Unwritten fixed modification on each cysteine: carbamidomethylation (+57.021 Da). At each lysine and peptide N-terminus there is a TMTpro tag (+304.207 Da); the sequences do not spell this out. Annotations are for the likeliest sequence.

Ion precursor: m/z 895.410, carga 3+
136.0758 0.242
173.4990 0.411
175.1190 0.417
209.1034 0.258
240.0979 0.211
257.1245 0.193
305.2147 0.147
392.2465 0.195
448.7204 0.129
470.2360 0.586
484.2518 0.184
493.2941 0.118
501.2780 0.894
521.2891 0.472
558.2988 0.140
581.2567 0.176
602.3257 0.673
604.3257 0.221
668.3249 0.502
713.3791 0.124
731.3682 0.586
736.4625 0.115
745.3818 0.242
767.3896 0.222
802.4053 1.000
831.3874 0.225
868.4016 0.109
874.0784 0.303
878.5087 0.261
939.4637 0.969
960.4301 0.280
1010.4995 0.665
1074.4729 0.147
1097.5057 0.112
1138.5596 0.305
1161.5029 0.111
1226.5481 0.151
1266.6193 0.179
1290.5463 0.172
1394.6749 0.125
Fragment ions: 175.1190 (y1) | 501.2780 (y4) | 602.3257 (y5) | 731.3682 (y6) | 802.4053 (y7) | 939.4637 (y8) | 470.2360 (y8 2+) | 1010.4995 (y9) | 1138.5596 (y10) | 1266.6193 (y11) | 1394.6749 (y12) | 392.2465 (b1) | 521.2891 (b2) | 668.3249 (b3) | 831.3874 (b4) | 960.4301 (b5) | 1074.4729 (b6) | 1161.5029 (b7) | 1290.5463 (b8) | 484.2518 (y4-NH3) | 604.3257 (b3-CH4SO) | 767.3896 (b4-CH4SO) | 1097.5057 (b7-CH4SO) | 1226.5481 (b8-CH4SO) | 493.2941 (a2) | 874.0784 (p-CH4SO 3+) | 209.1034 (AH internal) | 257.1245 (QQ internal) | 136.0758 (imm(Y)) | 305.2147 (intact tag)
Peptide call: SEM[+15.9949]YENSEQQQAHAETPTQR - 99%
Mods: oxidation on M3 | Formula: C103[13C]7H171N31[15N]2O43S | Matched intensity: 85% | Cleavages seen: 17 of 19 | Protein match: Reticulon-3 (Rtn3, Q6RJR6) | Location: 488-507 | Neutral mass: 2683.208 Da | Order taken from the database: P17-Q19

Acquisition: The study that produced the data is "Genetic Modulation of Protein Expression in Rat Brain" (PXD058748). Organism: Rattus norvegicus. The proteins had been digested by trypsin. The spectra come from Orbitrap Fusion, and fragmentation was by HCD.